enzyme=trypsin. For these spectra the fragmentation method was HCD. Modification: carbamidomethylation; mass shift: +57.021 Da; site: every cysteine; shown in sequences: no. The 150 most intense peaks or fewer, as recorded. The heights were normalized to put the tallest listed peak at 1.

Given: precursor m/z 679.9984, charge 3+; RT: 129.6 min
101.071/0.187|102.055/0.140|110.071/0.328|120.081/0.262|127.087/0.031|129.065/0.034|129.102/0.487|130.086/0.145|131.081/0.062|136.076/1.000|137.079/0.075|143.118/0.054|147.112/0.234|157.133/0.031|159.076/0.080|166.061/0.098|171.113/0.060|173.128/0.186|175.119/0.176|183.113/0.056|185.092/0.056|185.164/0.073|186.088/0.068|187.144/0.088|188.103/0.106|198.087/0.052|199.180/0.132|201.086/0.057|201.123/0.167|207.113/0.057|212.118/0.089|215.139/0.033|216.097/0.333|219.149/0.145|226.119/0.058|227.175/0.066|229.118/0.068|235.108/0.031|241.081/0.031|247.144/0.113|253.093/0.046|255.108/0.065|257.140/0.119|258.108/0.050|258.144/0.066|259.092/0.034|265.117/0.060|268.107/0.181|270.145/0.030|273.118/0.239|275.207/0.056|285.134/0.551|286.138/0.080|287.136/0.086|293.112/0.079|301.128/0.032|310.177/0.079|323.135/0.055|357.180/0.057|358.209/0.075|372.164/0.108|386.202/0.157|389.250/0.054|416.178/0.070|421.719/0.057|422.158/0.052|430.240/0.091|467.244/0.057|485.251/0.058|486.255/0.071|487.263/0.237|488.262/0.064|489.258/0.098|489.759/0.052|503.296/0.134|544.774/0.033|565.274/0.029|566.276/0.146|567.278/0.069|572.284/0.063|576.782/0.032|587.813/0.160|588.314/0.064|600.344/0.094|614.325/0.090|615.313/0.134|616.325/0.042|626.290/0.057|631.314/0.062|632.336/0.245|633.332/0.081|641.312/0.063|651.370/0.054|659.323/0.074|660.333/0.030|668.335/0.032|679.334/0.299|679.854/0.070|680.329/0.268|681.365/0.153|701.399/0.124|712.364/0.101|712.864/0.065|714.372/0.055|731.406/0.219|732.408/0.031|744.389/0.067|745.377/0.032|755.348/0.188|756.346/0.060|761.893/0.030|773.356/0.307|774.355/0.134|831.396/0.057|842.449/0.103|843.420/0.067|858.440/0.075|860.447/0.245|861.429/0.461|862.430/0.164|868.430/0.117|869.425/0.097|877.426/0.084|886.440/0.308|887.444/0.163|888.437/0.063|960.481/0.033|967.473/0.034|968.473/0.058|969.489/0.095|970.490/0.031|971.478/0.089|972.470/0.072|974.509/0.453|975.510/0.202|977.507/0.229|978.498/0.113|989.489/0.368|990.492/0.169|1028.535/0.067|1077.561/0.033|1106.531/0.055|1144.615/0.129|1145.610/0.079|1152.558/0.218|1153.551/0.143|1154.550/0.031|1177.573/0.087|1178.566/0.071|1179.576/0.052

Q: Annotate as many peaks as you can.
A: y1 at 147.11 | y2 at 275.21 | y3 at 389.25 | y4 at 503.30 | y5 at 632.34 | y6 at 731.41 | y7 at 860.45 | y8 at 989.49 | y9 at 1152.56 | y9++ at 576.78 | y15++ at 877.43 | b2 at 285.13 | b3 at 372.16 | b4 at 485.25 | b5 at 572.28 | b7 at 773.36 | b8 at 886.44 | y1-H2O at 129.10 | y1-NH3 at 130.09 | y5-H2O at 614.33 | y5-NH3 at 615.31 | y6-NH3 at 714.37 | y7-NH3 at 843.42 | y7-H2O++ at 421.72 | y8-H2O at 971.48 | b4-H2O at 467.24 | b7-H2O at 755.35 | b8-H2O at 868.43 | a2 at 257.14 | a8 at 858.44 | int SL-CO at 173.13 | int SL-H2O at 183.11 | int SL at 201.12 | int EV at 229.12 | int EE-H2O at 241.08 | int EE at 259.09 | int YE-CO at 265.12 | int YE at 293.11 | int YEE at 422.16 | imm(E) at 102.06 | imm(H) at 110.07 | imm(F) at 120.08 | imm(Y) at 136.08 | imm(Y) isotope at 137.08 | b2 isotope at 286.14 | y6 isotope at 732.41 | b7-H2O isotope at 756.35 | b7 isotope at 774.36 | b8 isotope at 887.44 | y8 isotope at 990.49

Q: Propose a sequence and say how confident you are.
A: FHSLSSNLYEEVENNKK, 99%

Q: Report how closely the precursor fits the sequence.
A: By calculation the m/z is 680.0007, which means an error of -3.4 ppm.

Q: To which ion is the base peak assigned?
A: m/z 136.076 is assigned as imm(Y), that is, the immonium ion of tyrosine.

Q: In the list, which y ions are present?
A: y1, y2, y3, y4, y5, y6, y7, y8, y9 and y15.

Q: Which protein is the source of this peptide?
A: Protein FAM81B (FAM81B, Q96LP2), residues 299 to 315.